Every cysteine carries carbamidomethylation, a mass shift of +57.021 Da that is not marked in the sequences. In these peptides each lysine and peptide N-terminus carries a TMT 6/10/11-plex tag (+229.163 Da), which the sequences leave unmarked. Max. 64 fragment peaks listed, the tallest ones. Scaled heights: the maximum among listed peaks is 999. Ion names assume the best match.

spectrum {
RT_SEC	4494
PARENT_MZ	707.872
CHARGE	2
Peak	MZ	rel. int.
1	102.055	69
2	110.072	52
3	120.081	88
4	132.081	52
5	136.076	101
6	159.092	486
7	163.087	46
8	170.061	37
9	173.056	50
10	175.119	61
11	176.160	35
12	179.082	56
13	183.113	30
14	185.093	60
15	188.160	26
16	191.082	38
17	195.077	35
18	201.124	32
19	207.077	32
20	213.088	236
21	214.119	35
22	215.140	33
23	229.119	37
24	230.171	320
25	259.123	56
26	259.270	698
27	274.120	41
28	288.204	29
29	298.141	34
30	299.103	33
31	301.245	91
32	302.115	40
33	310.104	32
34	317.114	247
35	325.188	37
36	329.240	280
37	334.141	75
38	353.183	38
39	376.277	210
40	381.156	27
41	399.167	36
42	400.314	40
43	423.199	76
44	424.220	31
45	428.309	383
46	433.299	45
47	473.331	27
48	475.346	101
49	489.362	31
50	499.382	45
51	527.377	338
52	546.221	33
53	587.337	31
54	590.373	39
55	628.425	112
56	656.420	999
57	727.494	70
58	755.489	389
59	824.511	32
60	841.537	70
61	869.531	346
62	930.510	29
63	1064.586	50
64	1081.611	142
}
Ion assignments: Imm-E 102.055, Imm-W 159.092, int PD-CO 185.093, int VE-CO 201.124, int PD 213.088, int VN 214.119, int VE 229.119, intact tag 230.171, int DW-CO 274.120, a1 301.245, int DW 302.115, b1 329.240, y2 334.141, int PDW 399.167, a2 400.314, b2 428.309, a3 499.382, b3 527.377, y4 546.221, a4 628.425, b4 656.420, a5 727.494, b5 755.489, a6 841.537, b6 869.531, b8-NH3 1064.586, b8 1081.611
Best candidate: VVVEVNPDWE
Probability: 0.99
PTMs: only the fixed ones
Explained intensity: 65%
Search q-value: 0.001
Source protein: Spore coat protein E (cotE, P14016)
Position in protein: 143-152
Termini: one end was not made by the enzyme
Order not shown by the fragments: P7-D8, W9-E10

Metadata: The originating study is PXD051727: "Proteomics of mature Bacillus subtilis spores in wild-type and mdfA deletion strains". The sample was obtained from Bacillus subtilis PY79. Digestion of the proteins employed trypsin. Spectrometer: Orbitrap Fusion.